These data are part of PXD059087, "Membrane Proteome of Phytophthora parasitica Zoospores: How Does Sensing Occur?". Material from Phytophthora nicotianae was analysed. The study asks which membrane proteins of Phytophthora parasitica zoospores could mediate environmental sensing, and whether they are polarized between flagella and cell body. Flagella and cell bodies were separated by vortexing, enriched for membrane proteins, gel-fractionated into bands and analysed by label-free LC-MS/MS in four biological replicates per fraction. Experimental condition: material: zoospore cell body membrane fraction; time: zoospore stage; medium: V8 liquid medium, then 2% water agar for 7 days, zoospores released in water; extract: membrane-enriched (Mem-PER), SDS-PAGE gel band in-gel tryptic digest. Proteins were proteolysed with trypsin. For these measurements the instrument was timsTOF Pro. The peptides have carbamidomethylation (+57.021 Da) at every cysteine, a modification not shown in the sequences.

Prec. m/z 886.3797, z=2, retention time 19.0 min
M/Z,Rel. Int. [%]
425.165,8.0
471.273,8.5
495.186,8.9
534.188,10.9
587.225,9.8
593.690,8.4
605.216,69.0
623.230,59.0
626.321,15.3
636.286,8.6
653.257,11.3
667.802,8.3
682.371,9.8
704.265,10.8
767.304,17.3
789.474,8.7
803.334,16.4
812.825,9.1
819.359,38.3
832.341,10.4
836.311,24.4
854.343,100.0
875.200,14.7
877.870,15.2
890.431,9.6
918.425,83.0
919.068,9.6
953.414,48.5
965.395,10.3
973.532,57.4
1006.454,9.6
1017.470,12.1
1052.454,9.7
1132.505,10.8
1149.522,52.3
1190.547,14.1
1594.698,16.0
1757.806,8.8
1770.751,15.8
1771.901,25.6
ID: EYDGSAPVVSNASCTTN
P(correct): 99%
Mods: only the fixed ones; Formula: C71H110N20O31S; Mass error: +4.6 ppm; Backbone bonds with an ion: 8 of 16; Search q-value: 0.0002; Precursor neutral mass: 1770.745 Da; Specificity: one end was not made by the enzyme
What each peak is:
* 495.186 = y4
* 534.188 = b5-H2O
* 605.216 = b6-H2O
* 623.230 = b6
* 653.257 = y6
* 767.304 = y7
* 819.359 = b8
* 836.311 = y8-H2O
* 854.343 = y8
* 877.870 = precursor-NH3++
* 890.431 = a9
* 918.425 = b9
* 953.414 = y9
* 1052.454 = y10
* 1132.505 = y11-NH3
* 1149.522 = y11
* 1190.547 = b12